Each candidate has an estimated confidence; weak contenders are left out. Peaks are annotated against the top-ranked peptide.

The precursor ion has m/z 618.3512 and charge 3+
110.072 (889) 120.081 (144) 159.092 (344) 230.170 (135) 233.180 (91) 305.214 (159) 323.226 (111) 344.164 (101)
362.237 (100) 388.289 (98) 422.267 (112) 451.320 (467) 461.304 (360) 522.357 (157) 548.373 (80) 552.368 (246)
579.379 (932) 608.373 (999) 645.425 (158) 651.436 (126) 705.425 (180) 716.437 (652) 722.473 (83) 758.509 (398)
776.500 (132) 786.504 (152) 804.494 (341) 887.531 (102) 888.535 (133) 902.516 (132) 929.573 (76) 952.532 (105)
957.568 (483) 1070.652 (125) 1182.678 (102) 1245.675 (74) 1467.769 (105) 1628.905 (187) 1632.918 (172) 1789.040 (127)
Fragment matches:
y1 +K(tmtpro) 451.32
y2 +A 522.36
y3 +G 579.38
y4 +H 716.44
y5 +W 902.52
y8 +PVM(ox) 1245.68
b1 +(tmtpro)-G 362.24
b2 +V 461.30
b3 +F 608.37
b4 +P 705.43
b5 +V 804.49
b6-CH4SO 887.53
a5 776.50
internal PVM(ox) 344.16
imm. H 110.07
imm. F 120.08
imm. W 159.09
whole tag 305.21
ID: (tmtpro)-GVFPVM(ox)WHGAK(tmtpro) (99%)
Elemental formula: C75[13C]14H135N17[15N]4O19S
Calculated monoisotopic mass: 1852.0315 Da
Precursor error: +0.2 ppm
Bond coverage: 10 of 10
From protein: Pyruvate kinase (PKLR, A0A9F3QSP1)
Taxon: Python bivittatus
Stretches of unproven order: none

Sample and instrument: The material is from Python bivittatus. Recorded for this sample: material: heart ventricle tissue; mixed: pooled feeding timepoints (TMT multiplex). Peptides were produced with trypsin as the protease. The data come from Q Exactive HF-X. These are deconvoluted peaks, so an ion of higher charge, the precursor included, can appear at its 1+ m/z.